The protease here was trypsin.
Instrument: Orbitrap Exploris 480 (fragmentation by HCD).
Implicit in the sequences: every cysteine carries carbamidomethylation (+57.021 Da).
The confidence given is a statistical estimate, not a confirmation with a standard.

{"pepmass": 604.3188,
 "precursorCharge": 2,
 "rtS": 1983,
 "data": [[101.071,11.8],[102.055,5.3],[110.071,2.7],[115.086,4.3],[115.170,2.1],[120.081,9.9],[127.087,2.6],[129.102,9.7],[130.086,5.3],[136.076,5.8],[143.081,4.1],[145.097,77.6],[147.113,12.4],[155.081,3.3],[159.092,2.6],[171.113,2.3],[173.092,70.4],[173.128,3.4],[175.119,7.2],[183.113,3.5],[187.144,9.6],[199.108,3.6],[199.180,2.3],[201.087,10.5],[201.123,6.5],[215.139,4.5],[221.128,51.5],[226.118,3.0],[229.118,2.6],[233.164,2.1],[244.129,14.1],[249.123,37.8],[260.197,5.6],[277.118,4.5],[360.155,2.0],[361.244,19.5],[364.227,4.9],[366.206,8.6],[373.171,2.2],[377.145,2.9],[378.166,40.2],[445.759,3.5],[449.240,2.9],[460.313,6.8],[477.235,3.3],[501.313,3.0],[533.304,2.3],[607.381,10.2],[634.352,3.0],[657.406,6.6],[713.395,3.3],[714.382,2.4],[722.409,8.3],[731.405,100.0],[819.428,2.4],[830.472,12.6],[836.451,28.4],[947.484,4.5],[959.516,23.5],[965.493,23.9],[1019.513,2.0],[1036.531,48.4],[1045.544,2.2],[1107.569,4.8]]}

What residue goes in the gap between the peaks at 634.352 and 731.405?
The match is proline (P): gap 97.053, residue mass 97.053.

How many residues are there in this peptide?
11 amino acid residues.

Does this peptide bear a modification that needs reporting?
No reportable modification.

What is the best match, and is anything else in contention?
TFEVPTTGTVR, probability 99%

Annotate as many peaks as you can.
mz,ion
731.405,y7
221.128,a2
378.166,b3
249.123,b2
959.516,y9
830.472,y8
120.081,F immonium
366.206,y7 2+
175.119,y1
102.055,E immonium
477.235,b4
713.395,y7-H2O
634.352,y6
449.240,a4
714.382,y7-NH3
533.304,y5
360.155,b3-H2O

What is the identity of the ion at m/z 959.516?
m/z 959.516 = y9; the last 9 residues (EVPTTGTVR), charge 1+.